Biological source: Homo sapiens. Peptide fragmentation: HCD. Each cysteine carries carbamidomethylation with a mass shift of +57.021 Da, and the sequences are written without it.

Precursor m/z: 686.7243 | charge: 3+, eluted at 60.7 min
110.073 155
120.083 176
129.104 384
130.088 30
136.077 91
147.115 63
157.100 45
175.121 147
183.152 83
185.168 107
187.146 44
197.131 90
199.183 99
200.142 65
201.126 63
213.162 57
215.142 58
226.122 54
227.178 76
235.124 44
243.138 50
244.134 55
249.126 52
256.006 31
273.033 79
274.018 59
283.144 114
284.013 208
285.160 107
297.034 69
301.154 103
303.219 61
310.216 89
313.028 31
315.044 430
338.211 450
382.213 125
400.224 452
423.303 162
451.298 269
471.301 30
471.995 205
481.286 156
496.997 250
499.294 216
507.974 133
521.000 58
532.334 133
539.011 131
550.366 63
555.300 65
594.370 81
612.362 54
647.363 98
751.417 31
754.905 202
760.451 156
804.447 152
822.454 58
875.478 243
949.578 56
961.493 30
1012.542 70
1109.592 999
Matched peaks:
m/z 175.12: y1 +R
m/z 532.33: y4 +MLL
m/z 647.36: y5 +D
m/z 760.45: y6 +L
m/z 875.48: y7 +D
m/z 1012.54: y8 +H
m/z 1109.59: y9 +P
m/z 555.30: y9 2+
m/z 754.91: y13 2+
m/z 804.45: y14 2+ +V
m/z 338.21: b3 +(pyro)-QLL
m/z 451.30: b4 +L
m/z 550.37: b5 +V
m/z 949.58: b9
m/z 197.13: a2
m/z 310.22: a3
m/z 423.30: a4
m/z 301.15: GDK internal
m/z 400.22: VGDK internal
m/z 110.07: H immonium
Potential peptides:
- (pyro)-QLLLVGDKVPHDLDMLLR (prob. 99%)
Modifications: cyclisation to pyroglutamate on the N-terminus
Backbone bonds with an ion: 10 of 17
From protein: Phospholipid transfer protein (PLTP, P55058)
Residues: 287-304
Protein's organism: Homo sapiens
Measured neutral mass: 2057.151 Da
Order taken from the database: Q1-L3, G6-V9, M15-L17